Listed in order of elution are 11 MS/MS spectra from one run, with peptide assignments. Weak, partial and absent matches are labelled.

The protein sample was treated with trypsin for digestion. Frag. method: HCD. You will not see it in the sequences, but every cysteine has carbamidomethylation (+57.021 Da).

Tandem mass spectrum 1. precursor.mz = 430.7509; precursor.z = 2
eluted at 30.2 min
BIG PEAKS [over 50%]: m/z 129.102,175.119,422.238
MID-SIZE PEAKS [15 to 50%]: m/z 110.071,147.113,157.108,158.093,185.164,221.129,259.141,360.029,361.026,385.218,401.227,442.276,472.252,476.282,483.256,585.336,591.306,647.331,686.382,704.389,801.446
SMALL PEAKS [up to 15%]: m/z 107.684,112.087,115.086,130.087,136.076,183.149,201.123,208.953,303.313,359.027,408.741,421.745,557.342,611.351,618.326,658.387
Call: RLDSITR, probability 95%
Monoisotopic mass: 859.4876 Da | Order taken from the database: none
Peak labels: 175.119 y1 | 476.282 y4 | 591.306 y5 | 704.389 y6 | 385.218 b3 | 472.252 b4 | 585.336 b5 | 686.382 b6 | 157.108 y1-H2O | 158.093 y1-NH3 | 259.141 y2-NH3 | 557.342 a5 | 658.387 a6 | 421.745 p-H2O(2+) | 422.238 p-NH3(2+) | 201.123 SI internal | 112.087 Imm-R-NH3

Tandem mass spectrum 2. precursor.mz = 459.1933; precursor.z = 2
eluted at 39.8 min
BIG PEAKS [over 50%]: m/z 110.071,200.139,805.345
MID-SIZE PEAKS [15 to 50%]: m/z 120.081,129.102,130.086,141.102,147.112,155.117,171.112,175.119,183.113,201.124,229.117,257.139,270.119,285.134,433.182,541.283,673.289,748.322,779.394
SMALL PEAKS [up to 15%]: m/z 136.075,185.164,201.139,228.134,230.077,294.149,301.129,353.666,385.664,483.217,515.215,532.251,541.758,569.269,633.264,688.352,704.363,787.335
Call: no reliable match

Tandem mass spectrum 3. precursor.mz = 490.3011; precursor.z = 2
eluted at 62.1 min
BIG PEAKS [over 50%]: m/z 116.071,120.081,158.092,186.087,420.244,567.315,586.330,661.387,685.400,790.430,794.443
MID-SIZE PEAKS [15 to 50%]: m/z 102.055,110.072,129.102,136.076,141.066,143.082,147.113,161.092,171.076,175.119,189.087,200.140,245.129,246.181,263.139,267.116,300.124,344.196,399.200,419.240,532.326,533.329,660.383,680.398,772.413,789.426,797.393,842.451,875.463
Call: unknown

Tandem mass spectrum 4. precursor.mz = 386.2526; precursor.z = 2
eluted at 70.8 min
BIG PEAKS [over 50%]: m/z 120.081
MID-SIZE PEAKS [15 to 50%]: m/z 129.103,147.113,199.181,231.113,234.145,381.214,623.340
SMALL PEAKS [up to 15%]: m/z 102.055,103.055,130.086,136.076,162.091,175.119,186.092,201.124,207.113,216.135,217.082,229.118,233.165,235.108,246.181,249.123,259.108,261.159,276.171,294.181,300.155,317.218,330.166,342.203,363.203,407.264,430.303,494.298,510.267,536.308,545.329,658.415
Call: LIDLAVK, probability 95%
Monoisotopic mass: 770.4902 Da | Order taken from the database: none
Peak labels: 147.113 y1 | 246.181 y2 | 317.218 y3 | 430.303 y4 | 545.329 y5 | 658.415 y6 | 342.203 b3 | 129.103 y1-H2O | 130.086 y1-NH3 | 199.181 a2 | 300.155 DLA internal

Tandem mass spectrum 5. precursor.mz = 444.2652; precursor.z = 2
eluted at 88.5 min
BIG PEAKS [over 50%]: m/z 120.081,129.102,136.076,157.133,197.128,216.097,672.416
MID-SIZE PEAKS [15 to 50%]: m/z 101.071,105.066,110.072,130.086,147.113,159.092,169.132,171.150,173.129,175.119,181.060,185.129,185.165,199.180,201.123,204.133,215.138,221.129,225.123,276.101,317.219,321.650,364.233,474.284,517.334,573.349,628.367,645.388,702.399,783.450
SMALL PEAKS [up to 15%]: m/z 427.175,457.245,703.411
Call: unassigned

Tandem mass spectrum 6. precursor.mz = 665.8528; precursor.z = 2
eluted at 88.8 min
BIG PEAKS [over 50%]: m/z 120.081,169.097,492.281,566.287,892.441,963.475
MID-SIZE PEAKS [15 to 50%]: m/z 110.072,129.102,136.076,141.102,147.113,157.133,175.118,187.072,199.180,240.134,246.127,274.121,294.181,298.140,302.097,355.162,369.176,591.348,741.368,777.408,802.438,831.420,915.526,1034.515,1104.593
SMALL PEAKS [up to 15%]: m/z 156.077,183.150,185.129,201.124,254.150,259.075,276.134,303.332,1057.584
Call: unidentified

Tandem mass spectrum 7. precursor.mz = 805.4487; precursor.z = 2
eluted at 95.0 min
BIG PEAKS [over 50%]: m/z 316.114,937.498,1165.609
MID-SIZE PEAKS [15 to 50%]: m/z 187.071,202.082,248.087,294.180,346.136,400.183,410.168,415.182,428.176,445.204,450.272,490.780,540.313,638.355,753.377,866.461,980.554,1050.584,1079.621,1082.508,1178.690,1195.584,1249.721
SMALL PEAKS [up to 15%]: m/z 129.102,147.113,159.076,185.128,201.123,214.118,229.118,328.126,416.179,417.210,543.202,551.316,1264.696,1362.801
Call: no confident match

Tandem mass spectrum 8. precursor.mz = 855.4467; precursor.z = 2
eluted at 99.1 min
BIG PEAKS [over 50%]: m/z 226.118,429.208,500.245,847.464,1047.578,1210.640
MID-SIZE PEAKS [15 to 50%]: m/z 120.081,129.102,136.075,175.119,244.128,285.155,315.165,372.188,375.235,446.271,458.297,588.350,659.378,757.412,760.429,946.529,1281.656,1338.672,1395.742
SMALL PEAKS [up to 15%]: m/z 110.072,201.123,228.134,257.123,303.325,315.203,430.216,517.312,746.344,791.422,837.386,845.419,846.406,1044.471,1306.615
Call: no confident match

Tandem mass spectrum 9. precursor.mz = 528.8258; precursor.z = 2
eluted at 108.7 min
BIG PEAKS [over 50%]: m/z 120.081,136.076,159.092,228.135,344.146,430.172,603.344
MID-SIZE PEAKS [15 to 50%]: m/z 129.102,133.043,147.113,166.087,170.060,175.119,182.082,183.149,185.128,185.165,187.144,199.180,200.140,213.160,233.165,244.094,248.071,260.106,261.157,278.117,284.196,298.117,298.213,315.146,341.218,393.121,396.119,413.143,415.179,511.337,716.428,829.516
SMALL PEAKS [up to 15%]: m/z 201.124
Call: INLIDKVNK, probability 85% or none of these, probability 15%
Monoisotopic mass: 1055.6339 Da | Order taken from the database: I1-N2, D5-V7
Peak labels: 147.113 y1 | 261.157 y2 | 603.344 y5 | 716.428 y6 | 829.516 y7 | 228.135 b2 | 341.218 b3 | 129.102 y1-H2O | 200.140 a2

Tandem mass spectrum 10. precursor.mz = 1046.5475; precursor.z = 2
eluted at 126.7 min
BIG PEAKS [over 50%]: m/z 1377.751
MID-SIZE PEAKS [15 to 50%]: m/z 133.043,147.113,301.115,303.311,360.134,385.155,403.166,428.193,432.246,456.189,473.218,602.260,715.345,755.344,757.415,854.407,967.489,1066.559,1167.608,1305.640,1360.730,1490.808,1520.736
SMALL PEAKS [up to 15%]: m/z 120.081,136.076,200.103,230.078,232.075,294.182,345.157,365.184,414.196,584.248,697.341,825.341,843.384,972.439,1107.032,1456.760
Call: no confident match

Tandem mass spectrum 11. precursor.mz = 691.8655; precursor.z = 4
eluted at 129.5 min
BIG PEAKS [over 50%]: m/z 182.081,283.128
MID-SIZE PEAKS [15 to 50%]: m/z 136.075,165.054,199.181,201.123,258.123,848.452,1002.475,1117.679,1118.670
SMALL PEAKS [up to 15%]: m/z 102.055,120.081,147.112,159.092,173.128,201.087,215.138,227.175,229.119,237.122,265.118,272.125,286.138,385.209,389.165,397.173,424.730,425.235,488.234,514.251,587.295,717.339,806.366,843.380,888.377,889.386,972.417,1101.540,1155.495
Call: unknown